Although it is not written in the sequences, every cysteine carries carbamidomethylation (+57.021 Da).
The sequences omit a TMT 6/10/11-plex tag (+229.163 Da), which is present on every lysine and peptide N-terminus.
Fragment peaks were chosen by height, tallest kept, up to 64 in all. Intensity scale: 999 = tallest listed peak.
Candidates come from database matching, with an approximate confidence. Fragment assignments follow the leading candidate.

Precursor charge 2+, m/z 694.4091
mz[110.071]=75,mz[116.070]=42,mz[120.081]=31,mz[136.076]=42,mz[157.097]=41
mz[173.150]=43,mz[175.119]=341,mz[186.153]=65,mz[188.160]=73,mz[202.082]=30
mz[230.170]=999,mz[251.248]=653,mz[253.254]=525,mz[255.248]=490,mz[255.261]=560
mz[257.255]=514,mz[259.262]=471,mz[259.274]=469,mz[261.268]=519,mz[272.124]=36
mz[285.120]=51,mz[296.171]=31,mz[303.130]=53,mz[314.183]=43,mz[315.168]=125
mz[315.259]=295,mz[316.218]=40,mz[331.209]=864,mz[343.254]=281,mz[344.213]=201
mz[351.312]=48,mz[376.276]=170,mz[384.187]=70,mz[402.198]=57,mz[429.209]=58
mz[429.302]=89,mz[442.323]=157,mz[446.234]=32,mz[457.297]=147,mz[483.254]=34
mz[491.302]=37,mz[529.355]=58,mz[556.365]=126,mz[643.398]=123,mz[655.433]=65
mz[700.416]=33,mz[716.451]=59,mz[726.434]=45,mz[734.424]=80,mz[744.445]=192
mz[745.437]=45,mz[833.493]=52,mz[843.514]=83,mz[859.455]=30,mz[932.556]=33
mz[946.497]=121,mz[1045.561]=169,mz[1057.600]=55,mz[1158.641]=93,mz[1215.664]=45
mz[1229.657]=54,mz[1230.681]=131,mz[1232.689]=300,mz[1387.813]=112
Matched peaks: 175.119 (y1), 331.209 (y3), 446.234 (y4), 946.497 (y9), 1045.561 (y10), 343.254 (b1), 442.323 (b2), 529.355 (b3), 643.398 (b4), 744.445 (b5), 843.514 (b6), 1057.600 (b8), 314.183 (y3-17), 429.209 (y4-17), 726.434 (b5-18), 315.259 (a1), 716.451 (a5), 1387.813 (precursor), 272.124 (internal VDG), 285.120 (internal SNT-18), 303.130 (internal SNT), 315.168 (internal NTV), 402.198 (internal VSNT), 230.170 (whole tag)
Possible peptides:
  IVSNTVVDGVR - 0.99
Mass error: +0.2 ppm
Explained intensity: 40%
Cleavages seen: 9 of 10
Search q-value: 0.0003
Species: Mytilus galloprovincialis
Order taken from the database: G9-V10

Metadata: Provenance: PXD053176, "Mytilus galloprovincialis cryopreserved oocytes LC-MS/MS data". The material is from Mytilus galloprovincialis. Recorded for this sample: material: oocytes; multiplexed conditions: seawater control, DMSO 1.5 M, ethylene glycol 1.5 M, each cryoprotectant with flash freezing or monitored slow freezing; fraction: 4. The peptides result from digestion with trypsin. Measurements were performed with LTQ Orbitrap Elite as the instrument.